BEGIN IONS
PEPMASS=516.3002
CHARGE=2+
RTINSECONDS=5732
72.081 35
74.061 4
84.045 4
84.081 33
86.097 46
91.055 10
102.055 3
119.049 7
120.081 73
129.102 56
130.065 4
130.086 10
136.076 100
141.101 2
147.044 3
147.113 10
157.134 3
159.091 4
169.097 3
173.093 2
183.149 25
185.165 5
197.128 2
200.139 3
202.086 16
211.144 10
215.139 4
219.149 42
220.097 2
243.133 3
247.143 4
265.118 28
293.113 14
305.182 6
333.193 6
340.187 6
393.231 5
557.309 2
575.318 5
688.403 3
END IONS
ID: VFPIELWK
Posterior probability: 99%
Modified residues: none
Precursor error: +0.7 ppm
Bond coverage: 5 of 7
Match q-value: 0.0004
Species: Priestia megaterium
Precursor neutral mass: 1030.586 Da
Ions assigned: 72.081 is V immonium, 84.045 is E-H2O immonium, 84.081 is K-NH3 immonium, 86.097 is L/I immonium, 102.055 is E immonium, 120.081 is F immonium, 129.102 is y1-H2O, 130.086 is y1-NH3, 147.113 is y1, 159.091 is W immonium, 183.149 is internal PI-CO, 211.144 is internal PI, 215.139 is internal IE-CO, 219.149 is a2, 243.133 is internal IE, 247.143 is b2, 333.193 is y2, 340.187 is internal PIE, 393.231 is y6 2+, 557.309 is y4-H2O, 575.318 is y4, 688.403 is y5

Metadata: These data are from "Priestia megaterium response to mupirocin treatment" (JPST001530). The biological material was derived from Priestia megaterium NBRC 15308 = ATCC 14581. Recorded for this sample: strain: NBRC 15308 (ATCC 14581). Peptides were generated by digestion with trypsin. Mass spectrometer: Q Exactive.